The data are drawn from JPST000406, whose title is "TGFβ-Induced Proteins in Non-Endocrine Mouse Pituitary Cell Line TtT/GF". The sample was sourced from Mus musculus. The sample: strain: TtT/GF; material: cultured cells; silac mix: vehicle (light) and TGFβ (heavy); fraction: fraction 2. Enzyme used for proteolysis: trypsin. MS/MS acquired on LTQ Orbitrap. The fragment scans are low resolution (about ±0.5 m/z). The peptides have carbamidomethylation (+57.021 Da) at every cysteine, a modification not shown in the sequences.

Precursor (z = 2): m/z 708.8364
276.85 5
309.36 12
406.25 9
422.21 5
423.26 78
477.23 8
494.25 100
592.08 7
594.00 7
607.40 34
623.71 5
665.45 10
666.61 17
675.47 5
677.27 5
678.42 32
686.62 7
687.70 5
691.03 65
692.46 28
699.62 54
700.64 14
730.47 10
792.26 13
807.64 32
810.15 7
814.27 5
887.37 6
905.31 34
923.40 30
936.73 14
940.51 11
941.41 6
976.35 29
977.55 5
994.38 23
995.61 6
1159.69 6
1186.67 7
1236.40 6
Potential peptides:
#1 ETSYEEALANQR[Label:13C(6)] (confidence 99%)
Mods: a heavy SILAC label on R12
Monoisotopic mass: 1415.6624 Da
Error: -2.9 ppm
Protein's organism: Mus musculus
Order not shown by the fragments: E1-T2, S3-Y4
Assignments:
276.85 5 ?
309.36 12 y2
406.25 9 y3-17
422.21 5 ?
423.26 78 y3
477.23 8 y4-17
494.25 100 y4
592.08 7 b5-18
594.00 7 y10^2
607.40 34 y5
623.71 5 ?
665.45 10 ?
666.61 17 ?
675.47 5 ?
677.27 5 ?
678.42 32 y6
686.62 7 ?
687.70 5 ?
691.03 65 ?
692.46 28 ?
699.62 54 parent-18^2
700.64 14 ?
730.47 10 ?
792.26 13 b7-18
807.64 32 y7
810.15 7 b7
814.27 5 ?
887.37 6 ?
905.31 34 b8-18
923.40 30 b8
936.73 14 y8
940.51 11 ?
941.41 6 ?
976.35 29 b9-18
977.55 5 ?
994.38 23 b9
995.61 6 ?
1159.69 6 ?
1186.67 7 y10
1236.40 6 b11